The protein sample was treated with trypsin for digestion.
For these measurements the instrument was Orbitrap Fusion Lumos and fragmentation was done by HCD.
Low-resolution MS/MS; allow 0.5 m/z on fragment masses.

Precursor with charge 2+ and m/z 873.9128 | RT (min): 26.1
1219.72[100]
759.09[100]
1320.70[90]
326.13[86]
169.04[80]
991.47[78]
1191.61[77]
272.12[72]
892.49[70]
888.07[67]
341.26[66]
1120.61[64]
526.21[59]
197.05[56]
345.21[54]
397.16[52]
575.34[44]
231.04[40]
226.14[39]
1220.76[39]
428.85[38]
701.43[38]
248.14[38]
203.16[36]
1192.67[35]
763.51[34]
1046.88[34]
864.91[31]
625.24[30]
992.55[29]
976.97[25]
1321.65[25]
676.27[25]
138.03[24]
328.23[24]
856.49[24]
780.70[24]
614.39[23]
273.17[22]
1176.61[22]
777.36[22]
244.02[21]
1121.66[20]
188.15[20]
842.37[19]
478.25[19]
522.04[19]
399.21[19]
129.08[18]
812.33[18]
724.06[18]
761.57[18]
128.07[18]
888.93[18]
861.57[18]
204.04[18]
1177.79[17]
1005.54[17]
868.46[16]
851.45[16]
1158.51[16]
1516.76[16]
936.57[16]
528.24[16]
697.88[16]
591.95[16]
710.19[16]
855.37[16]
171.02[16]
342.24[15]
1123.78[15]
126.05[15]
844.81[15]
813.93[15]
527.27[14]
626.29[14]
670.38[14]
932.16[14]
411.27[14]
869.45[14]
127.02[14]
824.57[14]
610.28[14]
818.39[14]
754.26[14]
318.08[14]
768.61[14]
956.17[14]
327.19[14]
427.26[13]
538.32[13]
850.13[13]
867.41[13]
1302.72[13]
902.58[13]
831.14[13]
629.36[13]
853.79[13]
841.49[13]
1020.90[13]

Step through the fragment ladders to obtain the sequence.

Precursor (2+) at m/z 873.9128: neutral mass 1745.811 Da.

The y ladder begins at 19.018 (water plus a proton) and is read from the C-terminus:
y ion 341.26: +322.24 = an unread stretch
y ion 478.25: +136.99 = H
y ion 575.34: +97.09 = P
y ion 676.27: +100.93 = T
y ion 763.51: +87.24 = S
y ion 892.49: +128.98 = E
y ion 991.47: +98.98 = V
y ion 1120.61: +129.14 = E
y ion 1191.61: +71.00 = A
y ion 1320.70: +129.09 = E
y ion 1516.76: +196.06 = a gap consistent with P + V
Delta mass, final y ion to intact peptide (MH+): 230.06 = a gap consistent with D + D, or E + T, or M + V

b series, N-terminal end first, starting from the mass of a proton (1.007):
b2 231.04: +230.03 = a gap consistent with D + D, or E + T, or M + V
b3 328.23: +97.19 = P
b4 427.26: +99.03 = V
b ion 855.37: +428.11 = an unread stretch

Sequence with mass gaps: {230.03}PVEAEVESTPH{322.24}.

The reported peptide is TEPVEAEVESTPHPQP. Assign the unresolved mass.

The gap of 230.03 is TE, calculated 230.090.
The gap of 322.24 is PQP, calculated 322.164.
Calculated mass 1745.811 Da; observed 1745.811 Da.

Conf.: confident, 99%
Annotated peaks: 341.26 [y3]; 478.25 [y4]; 575.34 [y5]; 676.27 [y6]; 763.51 [y7]; 892.49 [y8]; 991.47 [y9]; 1120.61 [y10]; 1191.61 [y11]; 1320.70 [y12]; 1516.76 [y14]; 759.09 [y14(2+)]; 231.04 [b2]; 328.23 [b3]; 427.26 [b4]; 855.37 [b8]; 226.14 [y2-18]; 538.32 [b5-18]; 203.16 [a2]; 399.21 [a4]; 528.24 [a5]; 864.91 [parent-18(2+)]; 992.55 [y9 13C]; 1121.66 [y10 13C]; 1192.67 [y11 13C]; 1321.65 [y12 13C]